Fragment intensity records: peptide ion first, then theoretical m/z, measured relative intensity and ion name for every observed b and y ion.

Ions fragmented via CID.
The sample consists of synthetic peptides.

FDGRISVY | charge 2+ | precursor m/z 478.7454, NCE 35
182.081 52 y1
263.103 12 b2
281.150 11 y2
295.158 2 b5(2+)
320.124 1 b3
338.674 2 b6(2+)
347.698 2 y6(2+)
368.182 2 y3
388.208 19 b7(2+)
405.211 2 y7(2+)
589.309 7 b5
637.367 2 y5
676.341 12 b6
694.388 24 y6
775.410 100 b7
809.415 6 y7

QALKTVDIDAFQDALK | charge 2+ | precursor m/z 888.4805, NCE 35
313.187 10 b3
331.234 20 y3
446.261 20 y4
528.290 10 b10(2+)
574.320 20 y5
641.398 20 b6
721.388 20 y6
723.367 20 b13(2+)
732.391 40 y13(2+)
756.425 50 b7
758.886 20 b14(2+)
788.933 50 y14(2+)
792.425 90 y7
815.428 10 b15(2+)
824.451 40 y15(2+)
869.509 30 b8
907.452 70 y8
984.536 30 b9
1020.536 90 y9
1055.573 10 b10
1135.563 100 y10
1234.631 50 y11
1330.700 10 b12
1335.679 100 y12
1445.727 10 b13
1463.774 10 y13

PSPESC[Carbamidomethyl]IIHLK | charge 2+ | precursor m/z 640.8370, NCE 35
260.197 2 y2
397.256 4 y3
411.187 1 b4
510.340 3 y4
511.242 3 b9(2+)
548.795 100 y9(2+)
567.784 2 b10(2+)
592.311 7 y10(2+)
623.424 5 y5
771.334 2 b7
783.455 2 y6
870.487 7 y7
884.418 3 b8
999.529 1 y8
1021.477 3 b9
1096.582 12 y9
1134.561 2 b10

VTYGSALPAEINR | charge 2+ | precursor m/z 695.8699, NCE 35
289.162 7 y2
350.193 2 y6(2+)
364.187 4 b3
402.246 27 y3
421.208 7 b4
508.240 9 b5
514.280 5 y10(2+)
531.289 11 y4
579.277 36 b6
595.812 100 y11(2+)
602.326 15 y5
646.336 24 y12(2+)
699.378 16 y6
789.414 9 b8
812.462 95 y7
860.451 4 b9
883.500 38 y8
970.532 22 y9
989.494 9 b10
1027.553 31 y10
1102.578 7 b11
1190.616 11 y11
1216.621 9 b12

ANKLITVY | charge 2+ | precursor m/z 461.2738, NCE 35
182.081 48 y1
186.087 4 b2
281.150 14 y2
314.182 5 b3
370.737 14 b7(2+)
382.197 48 y3
427.266 9 b4
495.281 8 y4
540.350 80 b5
608.365 7 y5
641.398 15 b6
736.460 12 y6
740.466 100 b7

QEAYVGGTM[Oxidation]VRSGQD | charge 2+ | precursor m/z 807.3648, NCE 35
258.108 1 b2
319.125 1 y3
329.146 13 b3
406.157 6 y4
492.209 8 b4
562.258 27 y5
591.277 9 b5
604.790 4 b11(2+)
643.296 8 y12(2+)
648.299 4 b6
661.326 10 y6
678.814 10 y13(2+)
740.846 31 b14(2+)
743.336 13 y14(2+)
909.409 6 y8
966.431 19 y9
1023.452 100 y10
1122.521 26 y11
1208.573 3 b11
1285.584 9 y12
1295.605 2 b12
1352.626 3 b13
1356.621 4 y13

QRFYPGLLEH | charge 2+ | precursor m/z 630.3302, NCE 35
285.167 20 b2
398.203 20 y3
511.287 13 y4
552.795 20 b9(2+)
566.301 20 y9(2+)
568.309 13 y5
595.299 27 b4
665.362 53 y6
749.373 13 b6
862.457 27 b7
975.541 40 b8
1104.584 100 b9

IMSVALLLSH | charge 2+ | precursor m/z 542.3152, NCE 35
243.109 8 y2
245.132 22 b2
332.164 6 b3
356.193 19 y3
376.737 1 y7(2+)
420.253 2 y8(2+)
431.232 6 b4
469.277 36 y4
485.773 5 y9(2+)
502.269 11 b5
582.361 17 y5
615.353 11 b6
653.398 30 y6
728.438 13 b7
752.466 8 y7
839.499 100 y8
841.522 8 b8
928.554 2 b9
970.539 5 y9

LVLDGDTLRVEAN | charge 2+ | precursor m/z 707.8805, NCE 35
204.098 5 y2
213.160 8 b2
326.244 7 b3
333.140 6 y3
401.725 5 y7(2+)
432.209 13 y4
441.271 13 b4
492.280 6 b9(2+)
498.292 4 b5
541.814 6 b10(2+)
588.310 42 y5
601.804 83 y11(2+)
606.335 39 b11(2+)
613.319 12 b6
641.854 100 b12(2+)
651.338 3 y12(2+)
701.394 3 y6
714.367 8 b7
802.442 22 y7
827.451 19 b8
917.469 11 y8
974.490 39 y9
983.552 46 b9
1082.620 42 b10
1089.517 43 y10
1202.601 49 y11
1211.663 63 b11
1282.700 21 b12